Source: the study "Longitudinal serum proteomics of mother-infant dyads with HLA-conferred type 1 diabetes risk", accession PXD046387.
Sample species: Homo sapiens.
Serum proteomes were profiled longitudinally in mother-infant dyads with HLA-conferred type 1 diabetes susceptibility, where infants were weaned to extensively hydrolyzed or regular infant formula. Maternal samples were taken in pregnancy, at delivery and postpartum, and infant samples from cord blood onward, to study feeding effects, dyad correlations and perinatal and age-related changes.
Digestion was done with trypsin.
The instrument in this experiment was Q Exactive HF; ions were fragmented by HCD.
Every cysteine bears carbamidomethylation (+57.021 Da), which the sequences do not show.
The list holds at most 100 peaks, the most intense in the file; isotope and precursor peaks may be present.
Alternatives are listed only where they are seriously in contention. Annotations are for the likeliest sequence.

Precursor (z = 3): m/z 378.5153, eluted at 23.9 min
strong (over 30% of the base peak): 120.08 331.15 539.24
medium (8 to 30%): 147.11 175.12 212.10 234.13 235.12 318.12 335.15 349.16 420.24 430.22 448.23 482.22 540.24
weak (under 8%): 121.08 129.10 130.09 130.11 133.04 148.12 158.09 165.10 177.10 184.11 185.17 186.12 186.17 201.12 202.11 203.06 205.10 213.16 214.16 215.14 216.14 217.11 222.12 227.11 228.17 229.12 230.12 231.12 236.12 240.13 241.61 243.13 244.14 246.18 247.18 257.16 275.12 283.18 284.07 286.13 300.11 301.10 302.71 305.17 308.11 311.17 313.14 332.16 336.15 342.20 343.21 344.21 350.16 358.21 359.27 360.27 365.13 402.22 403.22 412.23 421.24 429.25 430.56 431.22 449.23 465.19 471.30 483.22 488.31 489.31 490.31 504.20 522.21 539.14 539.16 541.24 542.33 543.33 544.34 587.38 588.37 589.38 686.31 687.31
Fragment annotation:
* 120.08 = imm(F)
* 121.08 = imm(F)+i
* 133.04 = imm(C(cam))
* 158.09 = y1-17
* 175.12 = y1
* 177.10 = FG-28 internal
* 184.11 = PN-28 internal
* 205.10 = FG internal
* 212.10 = PN internal
* 217.11 = b2-18
* 235.12 = b2
* 236.12 = b2+i
* 241.61 = y3(2+)
* 308.11 = FC internal
* 311.17 = PNV internal
* 318.12 = y2-17
* 331.15 = b3-18
* 332.16 = b3-18+i
* 335.15 = y2
* 336.15 = y2+i
* 349.16 = b3
* 350.16 = b3+i
* 365.13 = GFC internal
* 420.24 = a4
* 421.24 = a4+i
* 430.22 = b4-18
* 431.22 = b4-18+i
* 448.23 = b4
* 449.23 = b4+i
* 465.19 = y3-17
* 482.22 = y3
* 483.22 = y3+i
* 522.21 = y4-17
* 539.24 = y4
* 540.24 = y4+i
* 541.24 = y4+2i
* 686.31 = y5
* 687.31 = y5+i
Top hit: HPNVFGFCR
Probability: 0.99
Modified residues: only the fixed ones
Elemental formula: C51H72N16O12S
Error: +0.4 ppm
Intensity explained: 77%
Bond coverage: 7 of 8
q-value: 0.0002
From protein: Histidine-rich glycoprotein (HRG, P04196)